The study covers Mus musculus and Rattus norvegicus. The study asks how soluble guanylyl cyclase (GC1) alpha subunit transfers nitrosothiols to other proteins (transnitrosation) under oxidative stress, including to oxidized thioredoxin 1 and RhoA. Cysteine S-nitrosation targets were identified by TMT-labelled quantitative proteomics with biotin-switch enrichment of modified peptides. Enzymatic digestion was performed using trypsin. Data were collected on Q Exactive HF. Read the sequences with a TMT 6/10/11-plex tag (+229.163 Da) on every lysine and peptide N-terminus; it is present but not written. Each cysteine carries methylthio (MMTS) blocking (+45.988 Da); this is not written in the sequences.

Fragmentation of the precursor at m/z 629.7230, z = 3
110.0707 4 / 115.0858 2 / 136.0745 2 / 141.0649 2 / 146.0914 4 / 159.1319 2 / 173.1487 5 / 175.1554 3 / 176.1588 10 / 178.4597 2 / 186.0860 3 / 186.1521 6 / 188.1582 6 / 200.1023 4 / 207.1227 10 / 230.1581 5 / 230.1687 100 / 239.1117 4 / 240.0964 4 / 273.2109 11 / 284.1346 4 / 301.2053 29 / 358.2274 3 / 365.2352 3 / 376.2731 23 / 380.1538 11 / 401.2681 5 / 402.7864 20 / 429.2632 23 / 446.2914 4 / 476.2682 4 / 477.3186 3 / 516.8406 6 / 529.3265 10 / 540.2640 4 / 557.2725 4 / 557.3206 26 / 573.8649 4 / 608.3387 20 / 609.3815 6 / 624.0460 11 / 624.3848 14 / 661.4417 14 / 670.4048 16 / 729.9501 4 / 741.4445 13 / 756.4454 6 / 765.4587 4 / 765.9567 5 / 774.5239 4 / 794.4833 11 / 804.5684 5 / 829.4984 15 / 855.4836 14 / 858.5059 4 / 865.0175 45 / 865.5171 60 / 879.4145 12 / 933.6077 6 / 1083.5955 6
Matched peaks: [(376.2731, "y1 +K"), (804.5684, "y3 +AK"), (402.7864, "y3++"), (933.6077, "y4 +E"), (516.8406, "y5++ +V"), (573.8649, "y6++ +N"), (609.3815, "y7++ +A"), (729.9501, "y9++ +QL"), (301.2053, "b1 +A"), (429.2632, "b2 +Q"), (557.3206, "b3 +Q"), (670.4048, "b4 +L"), (741.4445, "b5 +A"), (855.4836, "b6 +N"), (1083.5955, "b8 +VE"), (756.4454, "b10++ +AK"), (273.2109, "a1"), (401.2681, "a2"), (529.3265, "a3"), (624.0460, "precursor-NH3+++"), (230.1687, "whole tag"), (624.3848, "precursor-NH3+++ iso1")]
Rank 1: AQQLANVEAKK
Confidence in the match: 99%
Also possible: none
Modifications: only the fixed ones | Elemental formula: C75[13C]12H150N19[15N]3O23 | Share of listed intensity explained: 53% | Organism: Rattus norvegicus | Neutral mass: 1886.147 Da | Residues the ladder does not order: A9-K10